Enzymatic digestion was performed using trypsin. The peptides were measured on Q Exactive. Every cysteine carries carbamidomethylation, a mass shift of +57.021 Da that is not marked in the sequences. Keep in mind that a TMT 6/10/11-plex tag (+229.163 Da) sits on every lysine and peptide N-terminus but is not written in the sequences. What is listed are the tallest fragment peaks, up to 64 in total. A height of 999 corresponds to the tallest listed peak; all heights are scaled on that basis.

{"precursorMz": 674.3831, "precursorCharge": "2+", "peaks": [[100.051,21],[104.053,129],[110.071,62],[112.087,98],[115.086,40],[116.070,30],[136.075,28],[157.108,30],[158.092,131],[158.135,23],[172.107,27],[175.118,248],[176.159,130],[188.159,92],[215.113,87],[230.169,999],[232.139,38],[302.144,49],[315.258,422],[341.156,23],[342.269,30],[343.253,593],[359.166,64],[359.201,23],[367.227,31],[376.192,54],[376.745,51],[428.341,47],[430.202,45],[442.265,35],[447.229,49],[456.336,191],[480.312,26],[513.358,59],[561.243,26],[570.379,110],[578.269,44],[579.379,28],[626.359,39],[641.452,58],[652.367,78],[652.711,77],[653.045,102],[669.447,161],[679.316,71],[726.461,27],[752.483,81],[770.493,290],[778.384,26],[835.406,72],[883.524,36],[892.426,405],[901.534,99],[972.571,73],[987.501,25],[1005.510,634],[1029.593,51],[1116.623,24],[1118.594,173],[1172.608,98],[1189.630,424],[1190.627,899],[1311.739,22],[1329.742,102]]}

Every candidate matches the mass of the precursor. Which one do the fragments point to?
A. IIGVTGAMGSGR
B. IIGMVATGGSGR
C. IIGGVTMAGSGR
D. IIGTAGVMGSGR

The answer is C, IIGGVTMAGSGR. Tally of matched b and y ions: 14 for A, 12 for B, 20 for C and 12 for D.

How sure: 99%
Peak annotations:
ion	m/z
y1 +R	175.118
y2 +G	232.139
y4 +GS	376.192
y5 +A	447.229
y6 +M	578.269
y7 +T	679.316
y8 +V	778.384
y9 +G	835.406
y10 +G	892.426
y11 +I	1005.510
b1 +I	343.253
b2 +I	456.336
b3 +G	513.358
b4 +G	570.379
b5 +V	669.447
b6 +T	770.493
b7 +M	901.534
b8 +A	972.571
b9 +G	1029.593
b10 +S	1116.623
y1-H2O	157.108
y1-NH3	158.092
y2-NH3	215.113
y3-NH3	302.144
y4-NH3	359.166
y5-NH3	430.202
y6-NH3	561.243
y11-H2O	987.501
b6-H2O	752.483
b7-H2O	883.524
a1	315.258
a2	428.341
a5	641.452
immonium M	104.053
immonium R-NH3	112.087
tag ion	230.169